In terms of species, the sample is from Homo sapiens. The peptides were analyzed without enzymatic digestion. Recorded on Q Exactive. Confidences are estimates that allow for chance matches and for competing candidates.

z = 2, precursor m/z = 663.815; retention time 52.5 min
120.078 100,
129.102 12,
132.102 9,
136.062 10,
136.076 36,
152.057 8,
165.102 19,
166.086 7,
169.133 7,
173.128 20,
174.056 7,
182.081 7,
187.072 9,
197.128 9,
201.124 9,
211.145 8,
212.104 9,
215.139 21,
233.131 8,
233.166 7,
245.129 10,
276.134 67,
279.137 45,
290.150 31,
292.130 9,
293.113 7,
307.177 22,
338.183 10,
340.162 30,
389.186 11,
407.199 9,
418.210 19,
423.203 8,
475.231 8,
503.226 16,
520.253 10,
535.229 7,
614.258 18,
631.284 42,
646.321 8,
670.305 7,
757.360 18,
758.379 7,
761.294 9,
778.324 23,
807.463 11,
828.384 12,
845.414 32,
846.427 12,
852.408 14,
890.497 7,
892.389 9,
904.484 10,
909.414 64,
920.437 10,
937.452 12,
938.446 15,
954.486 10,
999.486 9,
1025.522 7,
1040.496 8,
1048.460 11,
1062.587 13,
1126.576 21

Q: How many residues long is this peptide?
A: It contains 11 residues.

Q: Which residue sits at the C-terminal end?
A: Leucine or isoleucine [L/I].

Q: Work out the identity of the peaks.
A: 120.08 (imm(F)), 132.10 (y1+), 136.08 (imm(Y)), 215.14 (y2-CH4SO+), 279.14 (y2+), 290.15 (b3+), 340.16 (QPN internal), 389.19 (y3-H2O+), 407.20 (y3+), 418.21 (b4+), 503.23 (PNQY internal), 631.28 (PNQYQ internal), 757.36 (b7+), 778.32 (PNQYQM[+15.9949] internal), 845.41 (y7-CH4SO+), 892.39 (y7-NH3+), 909.41 (y7+), 920.44 (b8+)

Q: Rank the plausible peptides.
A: AAFQPNQYQM[+15.9949]L
Assignment confidence: 99%

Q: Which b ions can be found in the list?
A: b3, b4, b7 and b8.